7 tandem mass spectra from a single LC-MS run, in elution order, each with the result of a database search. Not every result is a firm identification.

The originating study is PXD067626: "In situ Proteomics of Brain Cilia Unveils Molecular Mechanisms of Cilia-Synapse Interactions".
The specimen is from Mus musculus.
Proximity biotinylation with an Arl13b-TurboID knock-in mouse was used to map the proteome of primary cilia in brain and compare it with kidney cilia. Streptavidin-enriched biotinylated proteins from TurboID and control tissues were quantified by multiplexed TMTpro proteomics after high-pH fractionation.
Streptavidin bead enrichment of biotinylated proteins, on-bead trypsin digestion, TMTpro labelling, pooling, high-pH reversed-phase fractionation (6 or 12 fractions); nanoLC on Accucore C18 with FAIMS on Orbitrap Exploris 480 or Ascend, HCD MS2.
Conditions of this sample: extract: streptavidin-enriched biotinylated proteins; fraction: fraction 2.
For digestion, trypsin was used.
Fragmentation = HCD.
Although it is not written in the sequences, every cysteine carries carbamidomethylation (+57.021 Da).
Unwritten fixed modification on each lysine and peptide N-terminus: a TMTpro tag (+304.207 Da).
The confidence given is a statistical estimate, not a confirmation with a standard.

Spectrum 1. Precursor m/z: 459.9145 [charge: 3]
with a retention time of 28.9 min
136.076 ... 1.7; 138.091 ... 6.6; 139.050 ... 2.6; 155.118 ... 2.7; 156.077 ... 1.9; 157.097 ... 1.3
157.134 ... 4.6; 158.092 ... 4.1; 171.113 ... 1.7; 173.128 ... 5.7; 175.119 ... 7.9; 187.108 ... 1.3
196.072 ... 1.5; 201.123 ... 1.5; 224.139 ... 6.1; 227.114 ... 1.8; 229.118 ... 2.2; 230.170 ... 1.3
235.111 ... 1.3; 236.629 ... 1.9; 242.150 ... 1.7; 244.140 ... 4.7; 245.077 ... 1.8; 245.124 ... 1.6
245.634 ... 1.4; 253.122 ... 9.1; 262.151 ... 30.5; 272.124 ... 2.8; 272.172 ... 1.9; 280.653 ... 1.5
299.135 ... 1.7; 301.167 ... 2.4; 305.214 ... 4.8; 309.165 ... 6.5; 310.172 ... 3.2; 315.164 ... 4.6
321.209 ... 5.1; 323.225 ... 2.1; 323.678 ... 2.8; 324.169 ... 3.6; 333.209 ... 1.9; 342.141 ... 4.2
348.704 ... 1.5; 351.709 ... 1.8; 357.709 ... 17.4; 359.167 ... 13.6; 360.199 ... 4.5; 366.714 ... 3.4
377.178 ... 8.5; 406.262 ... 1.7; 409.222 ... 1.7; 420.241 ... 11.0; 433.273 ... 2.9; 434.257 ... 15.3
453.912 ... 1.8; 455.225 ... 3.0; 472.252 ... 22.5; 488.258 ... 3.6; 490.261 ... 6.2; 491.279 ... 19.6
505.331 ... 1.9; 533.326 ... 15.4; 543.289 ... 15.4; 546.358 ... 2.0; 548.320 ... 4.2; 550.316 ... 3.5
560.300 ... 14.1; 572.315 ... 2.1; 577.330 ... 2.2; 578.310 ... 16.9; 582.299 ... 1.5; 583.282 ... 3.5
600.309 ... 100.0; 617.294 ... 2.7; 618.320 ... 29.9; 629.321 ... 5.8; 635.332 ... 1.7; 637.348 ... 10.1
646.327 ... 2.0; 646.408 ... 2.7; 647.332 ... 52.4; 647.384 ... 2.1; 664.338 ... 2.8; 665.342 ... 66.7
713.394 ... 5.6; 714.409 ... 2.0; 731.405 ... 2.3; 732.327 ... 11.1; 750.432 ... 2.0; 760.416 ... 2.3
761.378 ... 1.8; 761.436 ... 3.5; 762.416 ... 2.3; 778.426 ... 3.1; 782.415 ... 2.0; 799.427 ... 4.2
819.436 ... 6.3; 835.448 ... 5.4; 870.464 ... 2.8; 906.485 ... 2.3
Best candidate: unknown
Measured neutral mass: 1376.722 Da

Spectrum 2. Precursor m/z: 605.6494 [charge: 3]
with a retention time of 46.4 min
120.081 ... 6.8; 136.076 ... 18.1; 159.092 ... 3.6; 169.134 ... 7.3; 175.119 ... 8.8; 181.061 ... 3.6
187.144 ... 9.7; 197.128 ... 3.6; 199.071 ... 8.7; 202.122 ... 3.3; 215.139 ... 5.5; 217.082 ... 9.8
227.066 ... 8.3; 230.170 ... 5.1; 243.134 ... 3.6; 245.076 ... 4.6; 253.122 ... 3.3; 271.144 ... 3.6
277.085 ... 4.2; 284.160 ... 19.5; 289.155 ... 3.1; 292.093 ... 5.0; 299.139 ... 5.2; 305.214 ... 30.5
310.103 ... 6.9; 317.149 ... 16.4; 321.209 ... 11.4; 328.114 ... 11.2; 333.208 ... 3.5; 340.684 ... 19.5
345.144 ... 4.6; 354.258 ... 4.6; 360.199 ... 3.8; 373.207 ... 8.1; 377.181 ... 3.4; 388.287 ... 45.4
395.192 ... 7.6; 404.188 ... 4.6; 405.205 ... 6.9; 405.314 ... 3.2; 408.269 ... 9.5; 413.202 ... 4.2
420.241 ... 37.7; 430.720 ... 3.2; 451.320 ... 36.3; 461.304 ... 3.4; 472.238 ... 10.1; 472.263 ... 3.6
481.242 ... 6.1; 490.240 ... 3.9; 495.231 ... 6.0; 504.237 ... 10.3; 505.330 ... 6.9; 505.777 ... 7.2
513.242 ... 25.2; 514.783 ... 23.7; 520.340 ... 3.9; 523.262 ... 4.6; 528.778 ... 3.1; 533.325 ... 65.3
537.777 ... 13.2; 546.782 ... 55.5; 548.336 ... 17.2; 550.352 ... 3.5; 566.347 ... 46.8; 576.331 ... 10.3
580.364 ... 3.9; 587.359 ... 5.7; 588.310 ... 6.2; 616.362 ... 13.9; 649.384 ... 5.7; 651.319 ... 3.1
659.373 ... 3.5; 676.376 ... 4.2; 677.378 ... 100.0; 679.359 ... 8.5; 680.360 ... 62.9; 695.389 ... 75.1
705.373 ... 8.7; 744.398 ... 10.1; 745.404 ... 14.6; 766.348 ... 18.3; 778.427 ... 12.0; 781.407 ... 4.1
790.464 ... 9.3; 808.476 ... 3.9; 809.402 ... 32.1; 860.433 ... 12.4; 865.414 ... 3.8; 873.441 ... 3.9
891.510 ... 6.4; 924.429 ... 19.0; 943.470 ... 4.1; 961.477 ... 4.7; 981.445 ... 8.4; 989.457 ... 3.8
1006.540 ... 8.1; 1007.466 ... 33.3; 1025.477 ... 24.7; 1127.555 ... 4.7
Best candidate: unassigned
Measured neutral mass: 1813.926 Da

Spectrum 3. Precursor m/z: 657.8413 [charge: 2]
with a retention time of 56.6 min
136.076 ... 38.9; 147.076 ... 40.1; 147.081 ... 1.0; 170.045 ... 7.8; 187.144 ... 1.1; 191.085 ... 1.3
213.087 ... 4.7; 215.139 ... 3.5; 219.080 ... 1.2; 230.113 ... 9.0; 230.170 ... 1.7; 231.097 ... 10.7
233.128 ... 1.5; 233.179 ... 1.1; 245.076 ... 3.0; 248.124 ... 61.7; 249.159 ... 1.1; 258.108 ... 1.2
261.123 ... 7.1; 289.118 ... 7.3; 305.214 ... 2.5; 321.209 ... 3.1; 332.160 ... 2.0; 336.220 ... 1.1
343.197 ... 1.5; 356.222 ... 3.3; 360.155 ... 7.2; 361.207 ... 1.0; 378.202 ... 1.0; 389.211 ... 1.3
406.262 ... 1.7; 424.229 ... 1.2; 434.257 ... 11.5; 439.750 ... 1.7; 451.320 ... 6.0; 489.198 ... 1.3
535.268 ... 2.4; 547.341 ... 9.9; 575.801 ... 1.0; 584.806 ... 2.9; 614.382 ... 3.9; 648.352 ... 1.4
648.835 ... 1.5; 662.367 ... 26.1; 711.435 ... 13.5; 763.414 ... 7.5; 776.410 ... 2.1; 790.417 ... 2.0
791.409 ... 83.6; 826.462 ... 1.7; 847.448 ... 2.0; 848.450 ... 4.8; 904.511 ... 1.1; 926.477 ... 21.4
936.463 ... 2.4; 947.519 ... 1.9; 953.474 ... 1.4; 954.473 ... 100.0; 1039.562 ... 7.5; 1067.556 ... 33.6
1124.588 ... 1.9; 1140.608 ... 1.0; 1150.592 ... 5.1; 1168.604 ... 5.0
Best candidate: EIDEYITQ
Assignment confidence: 0.99
Error: +0.4 ppm; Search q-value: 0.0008; Measured neutral mass: 1313.668 Da; Termini: one end was not made by the enzyme
Peak labels: 954.473 (b5); 791.409 (b4); 248.124 (y2); 147.076 (y1); 136.076 (imm. Y); 1067.556 (b6); 662.367 (b3); 926.477 (a5); 434.257 (b1); 231.097 (y2-NH3); 547.341 (b2); 230.113 (y2-H2O); 763.414 (a4); 1039.562 (a6); 1150.592 (b7-H2O); 1168.604 (b7); 215.139 (int(IT)); 245.076 (int(DE)); 305.214 (whole tag); 936.463 (b5-H2O); 406.262 (a1); 343.197 (y3-H2O); 648.835 (precursor-H2O^2); 187.144 (int(IT-CO)); 361.207 (y3); 378.202 (int(YIT)); 1140.608 (a7)

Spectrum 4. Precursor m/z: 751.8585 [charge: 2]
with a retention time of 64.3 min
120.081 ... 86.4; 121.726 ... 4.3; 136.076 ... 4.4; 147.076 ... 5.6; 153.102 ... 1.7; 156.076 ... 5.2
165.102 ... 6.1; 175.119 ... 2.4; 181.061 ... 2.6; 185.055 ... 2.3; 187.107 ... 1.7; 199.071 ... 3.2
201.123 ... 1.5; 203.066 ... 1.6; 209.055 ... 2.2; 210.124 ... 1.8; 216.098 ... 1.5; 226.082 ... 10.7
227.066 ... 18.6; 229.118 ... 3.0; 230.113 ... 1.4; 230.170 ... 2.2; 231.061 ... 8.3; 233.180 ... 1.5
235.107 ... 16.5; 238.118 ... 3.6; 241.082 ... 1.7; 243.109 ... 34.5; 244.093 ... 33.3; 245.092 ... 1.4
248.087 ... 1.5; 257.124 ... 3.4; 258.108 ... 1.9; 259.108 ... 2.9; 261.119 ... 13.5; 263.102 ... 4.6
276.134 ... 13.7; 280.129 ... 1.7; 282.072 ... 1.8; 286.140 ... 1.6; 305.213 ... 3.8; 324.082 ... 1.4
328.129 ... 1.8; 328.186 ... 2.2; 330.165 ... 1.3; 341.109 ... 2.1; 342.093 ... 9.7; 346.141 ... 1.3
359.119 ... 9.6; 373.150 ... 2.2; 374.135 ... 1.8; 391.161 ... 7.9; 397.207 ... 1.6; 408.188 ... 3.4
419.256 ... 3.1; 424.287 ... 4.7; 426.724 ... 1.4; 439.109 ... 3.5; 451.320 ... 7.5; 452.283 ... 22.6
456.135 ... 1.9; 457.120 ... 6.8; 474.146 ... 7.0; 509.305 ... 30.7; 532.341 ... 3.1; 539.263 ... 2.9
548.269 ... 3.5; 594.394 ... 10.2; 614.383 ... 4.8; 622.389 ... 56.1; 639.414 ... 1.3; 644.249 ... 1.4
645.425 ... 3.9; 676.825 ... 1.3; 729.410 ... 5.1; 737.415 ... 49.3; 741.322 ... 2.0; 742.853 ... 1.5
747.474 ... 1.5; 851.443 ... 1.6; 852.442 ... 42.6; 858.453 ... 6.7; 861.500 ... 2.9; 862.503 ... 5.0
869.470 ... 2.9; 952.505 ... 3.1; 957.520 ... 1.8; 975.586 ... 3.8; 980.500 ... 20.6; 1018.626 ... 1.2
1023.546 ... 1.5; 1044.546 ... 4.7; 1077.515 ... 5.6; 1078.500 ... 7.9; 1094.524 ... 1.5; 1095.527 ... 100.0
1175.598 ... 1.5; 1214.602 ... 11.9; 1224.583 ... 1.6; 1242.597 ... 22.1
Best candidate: FGIDDQDFQN
Assignment confidence: 0.99
Error: +1.0 ppm; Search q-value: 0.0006; Measured neutral mass: 1501.702 Da; Termini: one end was not made by the enzyme
Peak labels: 1095.527 (b7); 120.081 (imm. F); 622.389 (b3); 737.415 (b4); 852.442 (b5); 243.109 (y2-H2O); 244.093 (y2-NH3); 509.305 (b2); 452.283 (b1); 1242.597 (b8); 980.500 (b6); 235.107 (int(DF-CO)); 276.134 (int(FQ)); 261.119 (y2); 1214.602 (a8); 594.394 (a3); 359.119 (int(DDQ)); 231.061 (int(DD)); 1078.500 (b7-NH3); 391.161 (y3-NH3); 474.146 (int(DDQD)); 1077.515 (b7-H2O); 424.287 (a1); 263.102 (int(DF)); 305.213 (whole tag); 408.188 (y3); 952.505 (a6); 229.118 (int(ID)); 286.140 (int(GID)); 203.066 (int(DD-CO)); 1224.583 (b8-H2O); 201.123 (int(ID-CO)); 742.853 (precursor-H2O^2)

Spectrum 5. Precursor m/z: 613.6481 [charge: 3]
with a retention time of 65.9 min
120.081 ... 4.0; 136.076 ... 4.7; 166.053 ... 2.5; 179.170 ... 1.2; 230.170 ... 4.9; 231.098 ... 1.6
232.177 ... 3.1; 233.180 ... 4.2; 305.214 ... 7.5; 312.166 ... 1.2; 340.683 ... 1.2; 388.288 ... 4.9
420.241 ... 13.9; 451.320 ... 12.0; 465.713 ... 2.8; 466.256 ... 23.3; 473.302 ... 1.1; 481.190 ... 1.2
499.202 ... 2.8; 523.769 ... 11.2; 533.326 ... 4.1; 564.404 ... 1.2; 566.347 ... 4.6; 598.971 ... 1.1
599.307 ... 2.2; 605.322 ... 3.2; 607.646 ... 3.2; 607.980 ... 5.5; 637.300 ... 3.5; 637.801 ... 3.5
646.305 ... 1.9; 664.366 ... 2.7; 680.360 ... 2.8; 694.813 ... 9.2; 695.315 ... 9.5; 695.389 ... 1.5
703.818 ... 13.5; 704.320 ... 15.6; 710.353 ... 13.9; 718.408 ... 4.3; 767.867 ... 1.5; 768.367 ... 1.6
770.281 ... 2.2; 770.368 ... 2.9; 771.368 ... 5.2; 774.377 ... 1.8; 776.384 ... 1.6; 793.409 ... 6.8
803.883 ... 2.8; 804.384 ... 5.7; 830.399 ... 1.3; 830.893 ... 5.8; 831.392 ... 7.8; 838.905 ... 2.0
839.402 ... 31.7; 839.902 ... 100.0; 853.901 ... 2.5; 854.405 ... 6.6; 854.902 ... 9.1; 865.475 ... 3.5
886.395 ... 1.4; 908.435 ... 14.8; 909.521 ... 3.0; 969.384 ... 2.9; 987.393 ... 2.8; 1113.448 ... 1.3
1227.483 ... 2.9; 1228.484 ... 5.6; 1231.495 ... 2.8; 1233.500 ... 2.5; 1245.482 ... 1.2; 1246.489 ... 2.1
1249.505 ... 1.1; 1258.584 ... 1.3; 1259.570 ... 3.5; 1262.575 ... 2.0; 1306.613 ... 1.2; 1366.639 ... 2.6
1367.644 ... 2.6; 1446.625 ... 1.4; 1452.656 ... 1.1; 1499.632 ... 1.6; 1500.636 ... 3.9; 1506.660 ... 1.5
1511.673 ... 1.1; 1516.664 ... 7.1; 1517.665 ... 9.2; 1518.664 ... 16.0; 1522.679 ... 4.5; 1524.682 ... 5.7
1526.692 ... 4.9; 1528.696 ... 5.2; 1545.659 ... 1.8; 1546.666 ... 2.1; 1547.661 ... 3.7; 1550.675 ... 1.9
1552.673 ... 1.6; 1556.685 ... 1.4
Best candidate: DIMEDTIEDK, carrying a sodium ion in place of a proton (+21.982 Da) at an undetermined site
Assignment confidence: 0.90
Measured neutral mass: 1837.922 Da
Peak labels: 466.256 (y5^2); 908.435 (b5); 420.241 (b1); 710.353 (y9^2); 451.320 (y1); 523.769 (y6^2); 305.214 (whole tag); 793.409 (b4); 607.980 (precursor-H2O^3 iso1); 566.347 (y2); 533.326 (b2); 607.646 (precursor-H2O^3); 664.366 (b3); 1306.613 (y8); 481.190 (int(DTIE(na)))

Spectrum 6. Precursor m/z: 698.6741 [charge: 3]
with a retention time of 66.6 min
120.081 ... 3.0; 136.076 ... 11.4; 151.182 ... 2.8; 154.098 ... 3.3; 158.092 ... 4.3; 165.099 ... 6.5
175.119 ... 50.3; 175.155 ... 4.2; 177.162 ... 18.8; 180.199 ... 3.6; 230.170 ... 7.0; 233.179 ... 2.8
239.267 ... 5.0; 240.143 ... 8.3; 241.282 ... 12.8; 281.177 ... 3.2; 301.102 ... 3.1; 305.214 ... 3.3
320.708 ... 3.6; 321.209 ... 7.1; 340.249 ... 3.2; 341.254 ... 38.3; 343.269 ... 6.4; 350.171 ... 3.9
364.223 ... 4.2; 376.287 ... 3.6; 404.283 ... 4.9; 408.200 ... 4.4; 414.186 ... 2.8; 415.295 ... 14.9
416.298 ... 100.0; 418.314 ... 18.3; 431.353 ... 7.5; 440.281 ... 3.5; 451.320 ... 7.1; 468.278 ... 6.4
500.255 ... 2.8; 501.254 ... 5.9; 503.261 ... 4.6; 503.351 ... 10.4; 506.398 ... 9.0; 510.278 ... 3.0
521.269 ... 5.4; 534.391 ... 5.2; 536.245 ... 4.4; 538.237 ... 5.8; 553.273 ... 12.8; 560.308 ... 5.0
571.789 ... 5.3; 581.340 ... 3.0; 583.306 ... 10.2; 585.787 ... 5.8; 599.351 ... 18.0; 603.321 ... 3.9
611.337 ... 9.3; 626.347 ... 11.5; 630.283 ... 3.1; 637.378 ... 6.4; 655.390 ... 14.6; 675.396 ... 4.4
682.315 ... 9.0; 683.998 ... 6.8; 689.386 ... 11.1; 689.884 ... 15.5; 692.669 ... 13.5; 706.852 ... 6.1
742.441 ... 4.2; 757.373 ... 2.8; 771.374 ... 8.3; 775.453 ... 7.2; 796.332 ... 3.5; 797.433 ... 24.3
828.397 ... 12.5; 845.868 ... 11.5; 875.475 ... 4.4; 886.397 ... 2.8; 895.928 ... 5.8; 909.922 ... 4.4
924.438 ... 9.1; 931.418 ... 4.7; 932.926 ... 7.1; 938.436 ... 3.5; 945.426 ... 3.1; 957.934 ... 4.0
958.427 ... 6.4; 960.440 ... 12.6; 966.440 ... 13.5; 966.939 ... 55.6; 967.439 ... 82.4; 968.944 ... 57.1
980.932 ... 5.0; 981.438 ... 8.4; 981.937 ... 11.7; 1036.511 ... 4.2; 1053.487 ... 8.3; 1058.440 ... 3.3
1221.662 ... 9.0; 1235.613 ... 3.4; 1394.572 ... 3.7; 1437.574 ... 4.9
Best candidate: VVHSYEELEENYTR with a sodium ion in place of a proton (+21.982 Da) (unlocalised)
Assignment confidence: 0.90
Measured neutral mass: 2093.000 Da
Peak labels: 175.119 (y1); 692.669 (precursor-H2O^3); 553.273 (y4); 828.397 (b11^2); 845.868 (y13^2); 136.076 (imm. Y); 503.351 (b2); 924.438 (y7); 682.315 (y5); 771.374 (b10^2); 706.852 (b9^2); 538.237 (y8^2); 585.787 (b7^2); 1437.574 (y11-NH3); 404.283 (b1); 909.922 (b12^2); 536.245 (y4-NH3); 158.092 (y1-NH3); 364.223 (b4^2); 320.708 (b3^2); 376.287 (a1); 796.332 (y12^2); 305.214 (whole tag); 1058.440 (y8-NH3); 510.278 (b6^2)

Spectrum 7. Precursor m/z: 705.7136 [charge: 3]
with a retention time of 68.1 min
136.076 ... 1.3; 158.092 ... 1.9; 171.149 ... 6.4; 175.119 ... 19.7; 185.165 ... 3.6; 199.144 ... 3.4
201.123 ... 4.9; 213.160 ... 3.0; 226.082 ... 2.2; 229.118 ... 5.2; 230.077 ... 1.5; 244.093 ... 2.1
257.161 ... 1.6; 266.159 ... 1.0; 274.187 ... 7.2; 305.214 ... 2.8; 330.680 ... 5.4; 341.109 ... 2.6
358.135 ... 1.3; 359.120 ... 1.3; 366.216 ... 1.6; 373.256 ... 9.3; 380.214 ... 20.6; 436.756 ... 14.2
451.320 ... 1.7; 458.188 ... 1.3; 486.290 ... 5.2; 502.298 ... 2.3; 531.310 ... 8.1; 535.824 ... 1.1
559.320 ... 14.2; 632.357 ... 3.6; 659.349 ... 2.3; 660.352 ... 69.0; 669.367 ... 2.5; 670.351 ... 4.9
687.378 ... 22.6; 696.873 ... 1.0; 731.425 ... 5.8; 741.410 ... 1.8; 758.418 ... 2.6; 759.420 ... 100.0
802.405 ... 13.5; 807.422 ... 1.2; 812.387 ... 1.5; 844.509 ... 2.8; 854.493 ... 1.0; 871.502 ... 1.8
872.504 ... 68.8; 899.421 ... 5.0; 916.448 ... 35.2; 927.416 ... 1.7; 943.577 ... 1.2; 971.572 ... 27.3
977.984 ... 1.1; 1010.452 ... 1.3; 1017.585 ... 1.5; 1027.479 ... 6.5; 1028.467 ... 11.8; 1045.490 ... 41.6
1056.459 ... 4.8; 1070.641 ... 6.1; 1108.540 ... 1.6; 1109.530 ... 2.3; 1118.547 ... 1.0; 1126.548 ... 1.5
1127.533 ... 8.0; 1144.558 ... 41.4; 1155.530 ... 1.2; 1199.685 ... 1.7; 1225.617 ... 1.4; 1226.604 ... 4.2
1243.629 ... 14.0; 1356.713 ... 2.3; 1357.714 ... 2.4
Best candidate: PEEVLVVENDQGEVVR
Assignment confidence: 0.99
Error: +0.5 ppm; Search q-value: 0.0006; Measured neutral mass: 2114.119 Da
Peak labels: 759.420 (b4); 660.352 (b3); 872.504 (b5); 1045.490 (y9); 1144.558 (y10); 916.448 (y8); 971.572 (b6); 687.378 (y6); 175.119 (y1); 559.320 (y5); 1243.629 (y11); 802.405 (y7); 1028.467 (y9-NH3); 373.256 (y3); 531.310 (b2); 1127.533 (y10-NH3); 274.187 (y2); 1027.479 (y9-H2O); 171.149 (int(VV-CO)); 1070.641 (b7); 731.425 (a4); 229.118 (int(EV)); 899.421 (y8-NH3); 670.351 (y6-NH3); 201.123 (int(EV-CO)); 1226.604 (y11-NH3); 632.357 (a3); 185.165 (int(VL-CO)); 199.144 (int(VV)); 213.160 (int(VL)); 844.509 (a5); 305.214 (whole tag); 341.109 (int(END-H2O)); 669.367 (y6-H2O); 1357.714 (y12 iso1); 1356.713 (y12); 502.298 (y4); 226.082 (int(EN-H2O)); 244.093 (int(EN)); 158.092 (y1-NH3); 741.410 (b4-H2O); 1199.685 (b8); 257.161 (y2-NH3); 230.077 (int(ND)); 1126.548 (y10-H2O); 1225.617 (y11-H2O); 458.188 (int(VEND)); 359.120 (int(END)); 358.135 (int(NDQ)); 943.577 (a6); 854.493 (b5-H2O)